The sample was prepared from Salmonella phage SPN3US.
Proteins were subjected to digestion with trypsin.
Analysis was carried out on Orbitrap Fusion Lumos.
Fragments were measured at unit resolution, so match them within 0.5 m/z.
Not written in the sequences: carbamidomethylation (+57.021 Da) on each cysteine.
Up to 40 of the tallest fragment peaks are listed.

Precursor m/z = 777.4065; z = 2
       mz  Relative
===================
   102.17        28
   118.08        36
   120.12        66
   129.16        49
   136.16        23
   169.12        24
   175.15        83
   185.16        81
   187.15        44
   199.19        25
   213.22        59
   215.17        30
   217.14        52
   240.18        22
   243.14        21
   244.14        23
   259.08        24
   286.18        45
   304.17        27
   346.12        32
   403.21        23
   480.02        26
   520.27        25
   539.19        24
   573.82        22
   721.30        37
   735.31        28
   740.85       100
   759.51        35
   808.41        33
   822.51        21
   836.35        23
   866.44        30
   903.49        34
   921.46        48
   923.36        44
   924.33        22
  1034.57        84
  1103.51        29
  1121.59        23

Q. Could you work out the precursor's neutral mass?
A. Subtract 1.00728 from the m/z and multiply the result by 2: 1552.798 Da.

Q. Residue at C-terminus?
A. Valine [V].

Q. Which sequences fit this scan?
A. VLEELHSLLSEEGV
Confidence: firm, 99%

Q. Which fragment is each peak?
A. 1034.57 -> b9, 175.15 -> y2, 185.16 -> a2, 213.22 -> b2, 921.46 -> b8, 286.18 -> y3-H2O, 721.30 -> b6, 118.08 -> y1, 903.49 -> b8-H2O, 808.41 -> b7, 1103.51 -> b10-H2O, 304.17 -> y3, 520.27 -> y5, 1121.59 -> b10

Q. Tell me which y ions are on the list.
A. y1, y2, y3 and y5.

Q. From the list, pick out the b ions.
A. b2, b6, b7, b8, b9 and b10.

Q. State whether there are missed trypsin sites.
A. None.